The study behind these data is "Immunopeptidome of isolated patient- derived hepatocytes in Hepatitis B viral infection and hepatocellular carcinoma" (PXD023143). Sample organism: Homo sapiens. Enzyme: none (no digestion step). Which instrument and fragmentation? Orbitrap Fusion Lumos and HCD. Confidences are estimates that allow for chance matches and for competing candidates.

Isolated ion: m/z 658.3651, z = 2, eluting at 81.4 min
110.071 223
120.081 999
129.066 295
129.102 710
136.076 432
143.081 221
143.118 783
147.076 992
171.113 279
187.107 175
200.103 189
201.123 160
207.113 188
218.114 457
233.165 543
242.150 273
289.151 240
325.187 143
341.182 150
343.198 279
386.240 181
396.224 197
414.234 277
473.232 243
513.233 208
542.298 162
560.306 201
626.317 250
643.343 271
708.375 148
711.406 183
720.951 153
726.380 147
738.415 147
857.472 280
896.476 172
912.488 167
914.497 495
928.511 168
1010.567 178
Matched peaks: 147.08 -> y2 +GA | 218.11 -> y3 +A | 289.15 -> y4 +A | 560.31 -> y7 +TGL | 171.11 -> b2 +GI | 643.34 -> b7 | 857.47 -> b9 +IT | 914.50 -> b10 +G | 129.07 -> y2-H2O | 200.10 -> y3-H2O | 542.30 -> y7-H2O | 341.18 -> b4-H2O | 513.23 -> b6-NH3 | 626.32 -> b7-NH3 | 738.42 -> b8-H2O | 896.48 -> b10-H2O | 143.12 -> a2 | 143.08 -> int(AA) | 201.12 -> int(IS) | 242.15 -> int(GLA) | 343.20 -> int(TGLA)
Interpretation: GISTGNLITGLAAGA (confidence 0.99)
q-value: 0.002
Protein: Carbamoyl-phosphate synthase [ammonia], mitochondrial (CPS1, P31327)
Location: 292-306
Taxon: Homo sapiens
Order not shown by the fragments: G1-I2, S3-L7, G14-A15